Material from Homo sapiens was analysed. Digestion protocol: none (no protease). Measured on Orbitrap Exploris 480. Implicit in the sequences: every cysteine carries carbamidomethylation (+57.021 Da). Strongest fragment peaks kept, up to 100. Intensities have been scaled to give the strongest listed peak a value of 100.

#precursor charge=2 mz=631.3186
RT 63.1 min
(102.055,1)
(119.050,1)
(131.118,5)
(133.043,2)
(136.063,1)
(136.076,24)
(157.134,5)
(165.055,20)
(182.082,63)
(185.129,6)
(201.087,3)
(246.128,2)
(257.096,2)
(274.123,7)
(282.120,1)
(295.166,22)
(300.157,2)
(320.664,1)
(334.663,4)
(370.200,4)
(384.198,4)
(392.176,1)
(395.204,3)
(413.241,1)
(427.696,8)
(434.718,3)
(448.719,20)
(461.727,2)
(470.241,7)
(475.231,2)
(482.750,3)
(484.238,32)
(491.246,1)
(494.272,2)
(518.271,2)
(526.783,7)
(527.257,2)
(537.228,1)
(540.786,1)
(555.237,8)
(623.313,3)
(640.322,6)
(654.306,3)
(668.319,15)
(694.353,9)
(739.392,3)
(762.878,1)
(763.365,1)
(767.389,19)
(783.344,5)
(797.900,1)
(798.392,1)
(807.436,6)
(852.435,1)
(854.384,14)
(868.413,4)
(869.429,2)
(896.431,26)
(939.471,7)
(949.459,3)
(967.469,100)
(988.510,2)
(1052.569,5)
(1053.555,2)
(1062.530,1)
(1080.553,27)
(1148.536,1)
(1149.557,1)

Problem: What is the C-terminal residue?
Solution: Tyrosine, written Y.

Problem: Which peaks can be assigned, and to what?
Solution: 182.082 y1 +Y; 295.166 y2 +L; 988.510 y9; 1148.536 y10 +C; 274.123 b2 +LC; 555.237 b5 +GSH; 668.319 b6 +L; 334.663 b6(2+); 767.389 b7 +V; 384.198 b7(2+); 896.431 b8 +E; 448.719 b8(2+); 967.469 b9 +A; 484.238 b9(2+); 1080.553 b10 +L; 537.228 b5-H2O; 949.459 b9-H2O; 475.231 b9-H2O(2+); 246.128 a2; 640.322 a6; 739.392 a7; 939.471 a9; 157.134 internal-AL-CO; 185.129 internal-AL; 201.087 internal-EA; 282.120 internal-GSH; 300.157 internal-VEA; 395.204 internal-GSHL; 413.241 internal-LVEA; 102.055 Imm-E; 133.043 Imm-C(cam); 136.076 Imm-Y

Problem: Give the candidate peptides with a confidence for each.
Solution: LCGSHLVEALY
Conf.: very strong

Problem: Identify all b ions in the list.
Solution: b2, b5, b6, b7, b8, b9 and b10.

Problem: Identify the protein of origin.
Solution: Insulin, isoform 2 (INS-IGF2, F8WCM5), residues 30 to 40 (other genes whose proteins hold it: 1).